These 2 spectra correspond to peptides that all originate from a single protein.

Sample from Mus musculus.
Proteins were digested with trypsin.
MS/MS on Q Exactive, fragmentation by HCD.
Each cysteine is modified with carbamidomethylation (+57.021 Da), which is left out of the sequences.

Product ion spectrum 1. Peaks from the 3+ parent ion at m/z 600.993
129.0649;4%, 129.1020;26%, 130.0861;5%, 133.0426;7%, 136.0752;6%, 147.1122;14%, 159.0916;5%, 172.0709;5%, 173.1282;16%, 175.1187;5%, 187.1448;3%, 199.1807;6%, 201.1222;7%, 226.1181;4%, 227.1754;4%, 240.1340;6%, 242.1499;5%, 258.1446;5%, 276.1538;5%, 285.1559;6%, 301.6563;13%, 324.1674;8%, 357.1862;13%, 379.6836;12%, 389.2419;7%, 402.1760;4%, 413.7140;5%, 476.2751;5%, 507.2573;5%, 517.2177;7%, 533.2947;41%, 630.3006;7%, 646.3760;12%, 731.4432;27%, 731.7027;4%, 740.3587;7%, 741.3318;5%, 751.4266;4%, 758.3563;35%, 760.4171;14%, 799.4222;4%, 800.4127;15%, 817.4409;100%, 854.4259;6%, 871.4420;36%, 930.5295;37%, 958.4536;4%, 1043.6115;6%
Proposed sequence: NK[GG]CLQLLGNLGSLEK (secure)
Fragment matches:
  129.1020 y1-H2O
  130.0861 y1-NH3
  133.0426 imm. C(cam)
  147.1122 y1
  172.0709 internal GN
  173.1282 internal SL-CO
  199.1807 internal LL-CO
  201.1222 internal SL
  227.1754 internal LL
  242.1499 internal LQ
  258.1446 y2-H2O
  276.1538 y2
  285.1559 internal LGN
  357.1862 b2
  379.6836 b5++
  389.2419 y3
  476.2751 y4
  517.2177 b3
  533.2947 y5
  630.3006 b4
  646.3760 y6
  740.3587 b5-H2O
  741.3318 b5-NH3
  758.3563 b5
  760.4171 y7
  799.4222 y8-H2O
  800.4127 y8-NH3
  817.4409 y8
  854.4259 b6-NH3
  871.4420 b6
  930.5295 y9
  1043.6115 y10

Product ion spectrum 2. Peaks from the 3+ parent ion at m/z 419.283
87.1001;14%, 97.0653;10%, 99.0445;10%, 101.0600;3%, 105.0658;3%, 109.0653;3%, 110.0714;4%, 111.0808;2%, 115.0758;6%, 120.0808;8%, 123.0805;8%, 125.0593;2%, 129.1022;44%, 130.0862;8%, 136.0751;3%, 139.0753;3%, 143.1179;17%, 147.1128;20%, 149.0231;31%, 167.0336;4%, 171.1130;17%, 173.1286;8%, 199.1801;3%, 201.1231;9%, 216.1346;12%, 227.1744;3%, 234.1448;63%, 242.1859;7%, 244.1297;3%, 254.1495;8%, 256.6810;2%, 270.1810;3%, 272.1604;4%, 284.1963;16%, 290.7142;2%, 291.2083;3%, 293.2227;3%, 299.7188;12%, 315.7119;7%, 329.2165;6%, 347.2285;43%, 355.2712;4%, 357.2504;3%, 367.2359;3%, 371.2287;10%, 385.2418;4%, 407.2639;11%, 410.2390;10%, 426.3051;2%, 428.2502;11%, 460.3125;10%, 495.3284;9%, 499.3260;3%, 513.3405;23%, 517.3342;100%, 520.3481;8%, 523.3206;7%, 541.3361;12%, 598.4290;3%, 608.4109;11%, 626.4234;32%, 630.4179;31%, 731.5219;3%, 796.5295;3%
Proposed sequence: LKIASLLGLLSK (secure)
Fragment matches:
  129.1022 y1-H2O
  130.0862 y1-NH3
  143.1179 internal LG-CO
  147.1128 y1
  171.1130 internal LG
  173.1286 internal SL-CO
  199.1801 internal LL-CO
  201.1231 internal SL
  216.1346 y2-H2O
  227.1744 internal LL
  234.1448 y2
  242.1859 b2
  254.1495 internal IAS-H2O
  272.1604 internal IAS
  284.1963 internal LLG
  315.7119 y6++
  329.2165 y3-H2O
  347.2285 y3
  355.2712 b3
  371.2287 internal SLLG
  385.2418 internal IASL
  426.3051 b4
  460.3125 y4
  495.3284 b5-H2O
  499.3260 y5-H2O
  513.3405 b5
  517.3342 y5
  598.4290 a6
  608.4109 b6-H2O
  626.4234 b6
  630.4179 y6
  796.5295 b8

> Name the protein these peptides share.
Integrator complex subunit 4 (Ints4, Q8CIM8).

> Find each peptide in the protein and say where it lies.
LKIASLLGLLSK (91-102), NKCLQLLGNLGSLEK (169-183).

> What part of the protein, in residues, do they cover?
The sequence coverage is 27 of 964 residues, equal to 3%.